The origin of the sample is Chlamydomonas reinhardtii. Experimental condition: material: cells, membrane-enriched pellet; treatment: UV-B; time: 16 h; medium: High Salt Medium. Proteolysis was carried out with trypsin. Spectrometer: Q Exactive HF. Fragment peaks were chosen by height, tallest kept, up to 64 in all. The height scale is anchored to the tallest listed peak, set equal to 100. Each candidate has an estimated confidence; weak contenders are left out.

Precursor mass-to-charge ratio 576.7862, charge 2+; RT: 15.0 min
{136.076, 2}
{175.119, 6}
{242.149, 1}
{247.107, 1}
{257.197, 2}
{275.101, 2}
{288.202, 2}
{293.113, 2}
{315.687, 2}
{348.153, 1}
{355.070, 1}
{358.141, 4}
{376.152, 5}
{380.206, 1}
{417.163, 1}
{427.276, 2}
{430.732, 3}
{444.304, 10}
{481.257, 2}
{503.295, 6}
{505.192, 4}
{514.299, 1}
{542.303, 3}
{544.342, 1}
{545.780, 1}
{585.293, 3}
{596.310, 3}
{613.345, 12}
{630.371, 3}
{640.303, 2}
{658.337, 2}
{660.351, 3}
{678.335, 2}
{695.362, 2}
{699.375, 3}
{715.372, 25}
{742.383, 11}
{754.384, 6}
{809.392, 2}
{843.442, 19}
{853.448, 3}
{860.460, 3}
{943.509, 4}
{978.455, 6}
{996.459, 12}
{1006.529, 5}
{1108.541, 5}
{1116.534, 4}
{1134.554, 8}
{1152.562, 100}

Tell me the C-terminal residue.
R (arginine).

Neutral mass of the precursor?
The m/z less the proton mass (1.00728), all multiplied by 2, is 1151.558 Da.

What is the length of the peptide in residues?
9 amino acid residues.

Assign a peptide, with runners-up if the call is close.
1. (fo)-YTTEADLRR (90%)

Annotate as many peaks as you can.
imm(Y) 136.076 | y1 175.119 | b2-H2O 275.101 | b2 293.113 | y5++ 315.687 | b3-H2O 376.152 | y6++ 380.206 | internal TEAD 417.163 | y3-NH3 427.276 | y7++ 430.732 | y3 444.304 | y8++ 481.257 | b4-H2O 505.192 | y4-NH3 542.303 | y5-NH3 613.345 | y5 630.371 | y6-NH3 742.383 | y7-NH3 843.442 | y7 860.460 | b8 978.455 | p 1152.562

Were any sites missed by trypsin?
Missed cleavages: 1; C-terminal to R8.